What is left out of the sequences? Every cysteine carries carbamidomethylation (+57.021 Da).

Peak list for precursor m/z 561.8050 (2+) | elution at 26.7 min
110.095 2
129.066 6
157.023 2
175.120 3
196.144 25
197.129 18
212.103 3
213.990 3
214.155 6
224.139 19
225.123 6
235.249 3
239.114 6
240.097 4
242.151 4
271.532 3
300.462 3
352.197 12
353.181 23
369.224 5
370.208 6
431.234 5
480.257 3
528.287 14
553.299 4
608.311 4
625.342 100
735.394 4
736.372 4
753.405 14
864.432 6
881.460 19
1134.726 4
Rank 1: QLQQPPQQR
How sure: firm
Modified residues: none
Theoretical neutral mass: 1121.5942 Da
Share of listed intensity explained: 74%
Bond coverage: 6 of 8
Protein match: GRB2-related adapter protein 2 (GRAP2, O75791)
Residues: 213-221
Organism: Homo sapiens
Residues whose order the peaks leave open: Q1-L2
Labelled peaks: y1 at 175.120, a2 at 214.155, b2-H2O at 224.139, b2-NH3 at 225.123, b2 at 242.151, b3-H2O at 352.197, b3-NH3 at 353.181, b3 at 370.208, y3 at 431.234, b4-H2O at 480.257, y4 at 528.287, prec-NH3++ at 553.299, y5-NH3 at 608.311, y5 at 625.342, y6-NH3 at 736.372, y6 at 753.405, y7-NH3 at 864.432, y7 at 881.460

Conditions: This sample is of Homo sapiens origin. Fragmentation: HCD.